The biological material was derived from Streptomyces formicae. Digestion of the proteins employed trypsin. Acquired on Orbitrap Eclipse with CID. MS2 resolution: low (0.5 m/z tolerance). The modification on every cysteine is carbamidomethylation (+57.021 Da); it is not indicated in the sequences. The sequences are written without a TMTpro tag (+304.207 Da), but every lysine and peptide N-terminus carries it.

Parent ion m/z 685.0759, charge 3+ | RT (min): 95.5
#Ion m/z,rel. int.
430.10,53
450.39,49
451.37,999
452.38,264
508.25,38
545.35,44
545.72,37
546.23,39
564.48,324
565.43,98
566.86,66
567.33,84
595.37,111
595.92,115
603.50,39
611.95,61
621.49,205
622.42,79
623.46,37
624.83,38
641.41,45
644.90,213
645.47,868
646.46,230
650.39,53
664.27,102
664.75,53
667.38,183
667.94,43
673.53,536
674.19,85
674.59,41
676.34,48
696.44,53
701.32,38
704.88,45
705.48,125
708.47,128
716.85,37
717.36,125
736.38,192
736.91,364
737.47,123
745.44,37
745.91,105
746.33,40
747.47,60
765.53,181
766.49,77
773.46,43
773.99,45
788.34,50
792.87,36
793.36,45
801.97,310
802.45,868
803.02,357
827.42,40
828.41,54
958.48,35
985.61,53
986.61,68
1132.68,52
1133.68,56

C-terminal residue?
K (lysine).

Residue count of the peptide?
Residue count: 14.

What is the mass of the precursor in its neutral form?
The value is 2052.206 Da, the product of (m/z − 1.00728) and 3.

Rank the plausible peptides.
QIVPGWFGVGSGLK (99%)

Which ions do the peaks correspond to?
451.37 = y1; 452.38 = y1 iso1; 564.48 = y2; 565.43 = y2 iso1; 566.86 = b7++; 595.37 = b8++; 603.50 = y3-H2O; 621.49 = y3; 622.42 = y3 iso1; 644.90 = b9++; 645.47 = b3; 646.46 = b3 iso1; 673.53 = b10++; 708.47 = y4; 717.36 = b11++; 736.38 = b12-H2O++; 747.47 = y5-H2O; 765.53 = y5; 766.49 = y5 iso1; 801.97 = b13++; 985.61 = b6; 1132.68 = b7

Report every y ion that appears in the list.
y1, y2, y3, y4 and y5.

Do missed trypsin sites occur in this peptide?
No missed cleavages.

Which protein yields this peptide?
Phosphoenolpyruvate carboxylase (ppc, A0A291Q9V6), residues 760 to 773.

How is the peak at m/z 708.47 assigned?
At m/z 708.47 the ion is y4, which denotes the last 4 residues (SGLK), charge 1+.